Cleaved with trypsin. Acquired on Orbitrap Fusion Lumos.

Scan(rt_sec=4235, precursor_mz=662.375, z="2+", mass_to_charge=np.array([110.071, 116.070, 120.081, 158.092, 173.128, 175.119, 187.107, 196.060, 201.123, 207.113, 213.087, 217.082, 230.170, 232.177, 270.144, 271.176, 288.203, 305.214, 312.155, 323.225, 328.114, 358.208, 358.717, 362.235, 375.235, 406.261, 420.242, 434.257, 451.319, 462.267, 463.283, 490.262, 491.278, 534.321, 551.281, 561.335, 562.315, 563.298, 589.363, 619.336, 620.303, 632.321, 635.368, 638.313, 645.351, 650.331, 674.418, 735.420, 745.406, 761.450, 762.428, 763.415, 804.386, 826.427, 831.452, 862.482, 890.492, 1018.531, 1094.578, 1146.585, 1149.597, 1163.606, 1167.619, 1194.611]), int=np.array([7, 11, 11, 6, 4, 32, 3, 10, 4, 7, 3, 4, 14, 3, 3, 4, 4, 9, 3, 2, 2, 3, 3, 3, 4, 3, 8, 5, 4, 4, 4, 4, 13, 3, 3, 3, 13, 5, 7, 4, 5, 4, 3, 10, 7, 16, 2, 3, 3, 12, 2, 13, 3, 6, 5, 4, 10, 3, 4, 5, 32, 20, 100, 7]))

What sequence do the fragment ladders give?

The precursor at m/z 662.375 with charge 2+ has a neutral mass of 1322.735 Da.

The y series is read from the C-terminus and starts from water plus a proton (19.018):
y1 175.119: +156.101 = R
y2 288.203: +113.084 = L/I
y3 375.235: +87.032 = S
y4 462.267: +87.032 = S
y5 561.335: +99.068 = V
y6 674.418: +113.083 = L/I
y7 761.450: +87.032 = S
y8 890.492: +129.042 = E
MH+ exceeds the last y ion by 433.25, corresponding to E with the terminal +304.21

b-ion ladder, read starting at the N-terminus, from a single proton (1.007):
b1 434.257: +433.250 = E with the terminal +304.21
b2 563.298: +129.041 = E
b3 650.331: +87.033 = S
b4 763.415: +113.084 = L/I
b5 862.482: +99.067 = V

The spectrum matches (+304.21)-EESIVSSLR, whose calculated mass is 1322.737 Da. Caveat: nothing in these steps tells L from I.

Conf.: very high
Peak assignments: y1-NH3 158.092, y1 175.119, y2-NH3 271.176, y2 288.203, tag ion 305.214, y3-NH3 358.208, y3 375.235, a1 406.261, b1 434.257, y4 462.267, y5 561.335, b2 563.298, b3-H2O 632.321, b3 650.331, y6 674.418, a4 735.420, b4-H2O 745.406, y7 761.450, b4 763.415, b5 862.482, y8 890.492, b7-H2O 1018.531